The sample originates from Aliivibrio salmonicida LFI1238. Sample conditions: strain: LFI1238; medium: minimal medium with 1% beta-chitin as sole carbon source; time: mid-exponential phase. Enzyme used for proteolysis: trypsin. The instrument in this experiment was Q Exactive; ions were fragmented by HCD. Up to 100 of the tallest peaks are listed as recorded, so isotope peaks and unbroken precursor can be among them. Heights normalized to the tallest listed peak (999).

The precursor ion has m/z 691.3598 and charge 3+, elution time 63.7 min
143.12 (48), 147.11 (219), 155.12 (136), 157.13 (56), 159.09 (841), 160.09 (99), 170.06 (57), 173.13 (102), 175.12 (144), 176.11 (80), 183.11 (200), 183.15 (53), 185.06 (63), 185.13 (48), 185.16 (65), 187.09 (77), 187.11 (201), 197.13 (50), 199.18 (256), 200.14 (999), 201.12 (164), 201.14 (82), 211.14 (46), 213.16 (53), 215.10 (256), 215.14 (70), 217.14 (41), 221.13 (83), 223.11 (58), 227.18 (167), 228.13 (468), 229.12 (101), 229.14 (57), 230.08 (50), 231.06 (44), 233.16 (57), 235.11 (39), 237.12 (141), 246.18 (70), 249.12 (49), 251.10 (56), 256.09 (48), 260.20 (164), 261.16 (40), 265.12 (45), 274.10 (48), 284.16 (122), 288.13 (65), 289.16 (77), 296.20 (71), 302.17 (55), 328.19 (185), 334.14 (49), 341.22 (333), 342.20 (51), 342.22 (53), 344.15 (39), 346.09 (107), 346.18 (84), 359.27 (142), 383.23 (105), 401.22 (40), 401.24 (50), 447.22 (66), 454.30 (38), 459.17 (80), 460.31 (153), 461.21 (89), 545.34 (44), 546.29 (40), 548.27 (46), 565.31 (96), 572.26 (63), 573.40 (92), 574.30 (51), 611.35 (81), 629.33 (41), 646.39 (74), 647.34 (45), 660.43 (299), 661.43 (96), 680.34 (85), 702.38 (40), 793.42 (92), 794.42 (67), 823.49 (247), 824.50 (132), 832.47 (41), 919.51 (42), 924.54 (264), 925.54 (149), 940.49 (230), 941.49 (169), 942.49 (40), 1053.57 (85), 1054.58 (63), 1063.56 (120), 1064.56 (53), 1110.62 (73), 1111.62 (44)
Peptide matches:
- NILLDDDYWTYSLTVIK - 99%
Molecular formula: C97H146N20O30; Calculated monoisotopic mass: 2071.0514 Da; Protein's organism: Aliivibrio salmonicida; Observed mass: 2071.058 Da; Order taken from the database: N1-I2, D5-Y8
What each peak is: 147.11: y1, 159.09: imm W, 160.09: imm W 13C, 173.13: int(SL-CO), 183.11: int(SL-H2O), 185.16: int(VI-CO), 197.13: int(LT-H2O), 199.18: int(IL-CO), 200.14: a2, 201.12: int(SL), 201.14: a2 13C, 213.16: int(VI), 215.14: int(LT), 223.11: int(YS-CO), 227.18: int(IL), 228.13: b2, 229.12: int(LD), 229.14: b2 13C, 231.06: int(DD), 237.12: int(TY-CO), 251.10: int(YS), 260.20: y2, 265.12: int(TY), 284.16: int(SLT-H2O), 288.13: int(WT), 302.17: int(SLT), 341.22: b3, 342.20: int(LLD), 342.22: b3 13C, 344.15: int(LDD), 346.09: int(DDD), 359.27: y3, 401.24: int(SLTV), 454.30: b4, 459.17: int(LDDD), 460.31: y4, 573.40: y5, 660.43: y6, 661.43: y6 13C, 823.49: y7, 824.50: y7 13C, 924.54: y8, 925.54: y8 13C, 1110.62: y9, 1111.62: y9 13C